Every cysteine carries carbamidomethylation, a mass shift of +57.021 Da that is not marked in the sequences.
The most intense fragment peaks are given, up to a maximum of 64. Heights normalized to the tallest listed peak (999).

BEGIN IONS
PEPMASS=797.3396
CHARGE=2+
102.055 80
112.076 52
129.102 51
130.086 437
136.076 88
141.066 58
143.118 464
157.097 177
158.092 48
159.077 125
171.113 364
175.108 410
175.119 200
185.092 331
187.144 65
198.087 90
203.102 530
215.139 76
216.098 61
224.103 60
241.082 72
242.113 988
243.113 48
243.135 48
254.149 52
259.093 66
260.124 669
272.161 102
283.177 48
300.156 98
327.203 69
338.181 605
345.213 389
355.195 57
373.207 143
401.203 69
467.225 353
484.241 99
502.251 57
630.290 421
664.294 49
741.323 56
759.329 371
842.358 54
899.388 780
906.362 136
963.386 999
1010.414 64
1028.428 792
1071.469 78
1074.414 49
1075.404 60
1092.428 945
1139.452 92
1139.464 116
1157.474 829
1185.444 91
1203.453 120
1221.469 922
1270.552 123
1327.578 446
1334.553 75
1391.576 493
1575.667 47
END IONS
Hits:
- TTGLEEGM[Oxidation]EYEYR	confident, 99%
Mods: oxidation on M8 | Calculated monoisotopic mass: 1592.6665 Da | Error: -1.1 ppm | Share of listed intensity explained: 89% | Bonds covered: 11 of 12 | Source protein: Titin isoform X1 (ttn.1, A0AC58GHJ4) | Location: 16727-16739
Fragment annotation: {"102.06": "imm. E", "136.08": "imm. Y", "141.07": "int TG-H2O", "143.12": "int GL-CO", "158.09": "y1-NH3", "159.08": "int TG", "171.11": "int GL", "175.11": "a2", "175.12": "y1", "185.09": "b2-H2O", "203.10": "b2", "215.14": "int LE-CO", "241.08": "int EE-H2O", "242.11": "b3-H2O", "243.14": "int LE", "254.15": "int TGL-H2O", "259.09": "int EE", "260.12": "b3", "272.16": "int TGL", "300.16": "int GLE", "338.18": "y2", "345.21": "a4", "355.20": "b4-H2O", "373.21": "b4", "401.20": "int TGLE", "467.23": "y3", "484.24": "b5-H2O", "502.25": "b5", "630.29": "y4", "741.32": "y5-H2O", "759.33": "y5", "899.39": "y7-CH4SO", "906.36": "y6", "963.39": "y7", "1028.43": "y8-CH4SO", "1074.41": "y8-H2O", "1075.40": "y8-NH3", "1092.43": "y8", "1157.47": "y9-CH4SO", "1203.45": "y9-H2O", "1221.47": "y9", "1270.55": "y10-CH4SO", "1327.58": "y11-CH4SO", "1334.55": "y10", "1391.58": "y11"}

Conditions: The sample material stems from Danio rerio. The sample: material: larval heads. Protein digestion was performed with trypsin. Data acquired on Q Exactive. Peaks come from MaxQuant's processed lists, in which most multiply charged fragments are given as 1+.